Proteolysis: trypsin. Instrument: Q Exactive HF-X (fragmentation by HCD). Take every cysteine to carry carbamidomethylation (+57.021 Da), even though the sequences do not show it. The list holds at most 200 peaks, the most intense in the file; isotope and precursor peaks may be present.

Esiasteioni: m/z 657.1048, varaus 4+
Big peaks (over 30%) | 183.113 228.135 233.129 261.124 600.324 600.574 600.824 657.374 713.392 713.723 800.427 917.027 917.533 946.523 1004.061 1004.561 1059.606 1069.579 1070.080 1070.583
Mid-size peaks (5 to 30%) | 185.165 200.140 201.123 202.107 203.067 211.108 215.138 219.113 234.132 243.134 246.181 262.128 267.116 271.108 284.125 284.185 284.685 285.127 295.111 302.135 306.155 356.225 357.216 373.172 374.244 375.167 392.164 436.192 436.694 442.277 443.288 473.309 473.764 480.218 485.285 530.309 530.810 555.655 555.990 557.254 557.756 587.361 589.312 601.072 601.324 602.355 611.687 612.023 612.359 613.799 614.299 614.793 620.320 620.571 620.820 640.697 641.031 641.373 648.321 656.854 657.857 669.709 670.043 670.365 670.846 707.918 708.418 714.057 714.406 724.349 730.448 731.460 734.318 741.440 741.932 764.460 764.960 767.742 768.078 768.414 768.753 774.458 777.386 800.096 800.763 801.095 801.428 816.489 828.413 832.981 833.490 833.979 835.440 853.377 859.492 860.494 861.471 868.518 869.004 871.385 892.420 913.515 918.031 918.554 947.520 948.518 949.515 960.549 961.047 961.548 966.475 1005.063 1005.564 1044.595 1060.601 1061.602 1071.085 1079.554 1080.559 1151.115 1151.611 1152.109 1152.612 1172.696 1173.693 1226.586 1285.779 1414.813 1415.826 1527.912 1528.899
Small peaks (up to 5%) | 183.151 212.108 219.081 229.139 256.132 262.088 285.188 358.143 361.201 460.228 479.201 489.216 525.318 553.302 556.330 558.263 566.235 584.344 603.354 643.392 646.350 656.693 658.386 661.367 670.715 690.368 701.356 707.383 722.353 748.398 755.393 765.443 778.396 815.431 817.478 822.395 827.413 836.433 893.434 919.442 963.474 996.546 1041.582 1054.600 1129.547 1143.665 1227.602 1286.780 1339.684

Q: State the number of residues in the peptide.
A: Number of residues: 23.

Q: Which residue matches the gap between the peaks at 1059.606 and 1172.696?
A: The gap comes to 113.090. The residue that fits is leucine or isoleucine (L/I), residue mass 113.084.

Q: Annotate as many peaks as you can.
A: 246.181 [y2], 374.244 [y3], 473.309 [y4], 602.355 [y5], 730.448 [y6], 859.492 [y7], 946.523 [y8], 473.764 [y8(2+)], 1059.606 [y9], 530.309 [y9(2+)], 1172.696 [y10], 1285.779 [y11], 643.392 [y11(2+)], 1414.813 [y12], 707.918 [y12(2+)], 1527.912 [y13], 764.460 [y13(2+)], 832.981 [y14(2+)], 555.655 [y14(3+)], 868.518 [y15(2+)], 917.027 [y16(2+)], 611.687 [y16(3+)], 960.549 [y17(2+)], 640.697 [y17(3+)], 1004.061 [y18(2+)], 669.709 [y18(3+)], 1069.579 [y19(2+)], 713.392 [y19(3+)], 1151.115 [y20(2+)], 767.742 [y20(3+)], 800.096 [y21(3+)], 600.324 [y21(4+)], 228.135 [b2], 357.216 [y3-17], 584.344 [y5-18], 1041.582 [y9-18], 211.108 [b2-17], 200.140 [a2], 183.113 [int LS-18], 201.123 [int LS], 215.138 [int IE-28], 219.081 [int MS], 233.129 [int PY-28], 243.134 [int IE], 256.132 [int SPA], 261.124 [int PY], 267.116 [int YM-28], 295.111 [int YM], 306.155 [int PAH], 375.167 [int NPY], 392.164 [int PYM], 479.201 [int PYMS], 661.367 [int PAHIEL], 229.139 [b2 isotope], 234.132 [int PY-28 isotope], 262.128 [int PY isotope], 530.810 [y9(2+) isotope], 555.990 [y14(3+) isotope], 556.330 [y14(3+) 2nd isotope], 600.574 [y21(4+) isotope], 600.824 [y21(4+) 2nd isotope], 601.072 [y21(4+) 3rd isotope], 603.354 [y5 isotope], 612.023 [y16(3+) isotope], 612.359 [y16(3+) 2nd isotope], 641.031 [y17(3+) isotope], 670.043 [y18(3+) isotope], 708.418 [y12(2+) isotope], 713.723 [y19(3+) isotope], 714.057 [y19(3+) 2nd isotope], 764.960 [y13(2+) isotope], 768.078 [y20(3+) isotope], 768.414 [y20(3+) 2nd isotope], 768.753 [y20(3+) 3rd isotope], 800.427 [y21(3+) isotope], 800.763 [y21(3+) 2nd isotope], 801.095 [y21(3+) 3rd isotope], 833.490 [y14(2+) isotope], 860.494 [y7 isotope], 917.533 [y16(2+) isotope], 918.031 [y16(2+) 2nd isotope], 947.520 [y8 isotope], 948.518 [y8 2nd isotope], 949.515 [y8 3rd isotope], 961.047 [y17(2+) isotope], 961.548 [y17(2+) 2nd isotope], 1004.561 [y18(2+) isotope], 1005.063 [y18(2+) 2nd isotope], 1005.564 [y18(2+) 3rd isotope], 1060.601 [y9 isotope], 1061.602 [y9 2nd isotope], 1070.080 [y19(2+) isotope], 1070.583 [y19(2+) 2nd isotope], 1071.085 [y19(2+) 3rd isotope], 1151.611 [y20(2+) isotope], 1152.109 [y20(2+) 2nd isotope], 1152.612 [y20(2+) 3rd isotope], 1173.693 [y10 isotope], 1286.780 [y11 isotope], 1415.826 [y12 isotope]

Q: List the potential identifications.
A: INPYMSSPAHIELILSEKEVQVK (almost certain, 99%)